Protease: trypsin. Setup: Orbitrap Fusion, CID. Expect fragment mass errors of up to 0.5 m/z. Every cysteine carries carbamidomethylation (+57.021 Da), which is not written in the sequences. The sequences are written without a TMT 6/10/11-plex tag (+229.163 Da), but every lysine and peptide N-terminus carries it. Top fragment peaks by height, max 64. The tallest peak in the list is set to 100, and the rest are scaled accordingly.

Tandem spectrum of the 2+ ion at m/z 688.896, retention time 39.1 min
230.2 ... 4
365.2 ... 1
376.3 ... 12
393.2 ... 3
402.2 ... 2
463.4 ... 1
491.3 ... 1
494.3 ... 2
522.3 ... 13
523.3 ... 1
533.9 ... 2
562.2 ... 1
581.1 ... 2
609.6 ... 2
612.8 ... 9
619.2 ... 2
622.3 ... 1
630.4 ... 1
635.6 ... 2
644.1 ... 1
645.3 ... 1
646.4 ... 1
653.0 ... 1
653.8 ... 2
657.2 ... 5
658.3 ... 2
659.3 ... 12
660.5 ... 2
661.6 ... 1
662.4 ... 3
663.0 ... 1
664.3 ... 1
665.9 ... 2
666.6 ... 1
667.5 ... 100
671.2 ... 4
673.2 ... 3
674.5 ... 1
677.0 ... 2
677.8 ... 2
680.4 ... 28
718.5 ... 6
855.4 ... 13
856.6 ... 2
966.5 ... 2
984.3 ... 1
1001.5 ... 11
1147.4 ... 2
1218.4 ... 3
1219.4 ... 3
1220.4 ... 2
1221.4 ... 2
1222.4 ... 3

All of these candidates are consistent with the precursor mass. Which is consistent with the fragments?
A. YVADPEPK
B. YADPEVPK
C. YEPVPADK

C (YEPVPADK). Matches (b and y ions) = 4 for A, 4 for B and 11 for C.

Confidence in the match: 99%
Marked peaks: 376.3: y1; 393.2: b1; 494.3: a2; 522.3: b2; 523.3: b2 isotope; 659.3: y4; 718.5: b4; 855.4: y6; 856.6: y6 isotope; 966.5: y7-H2O; 1001.5: b7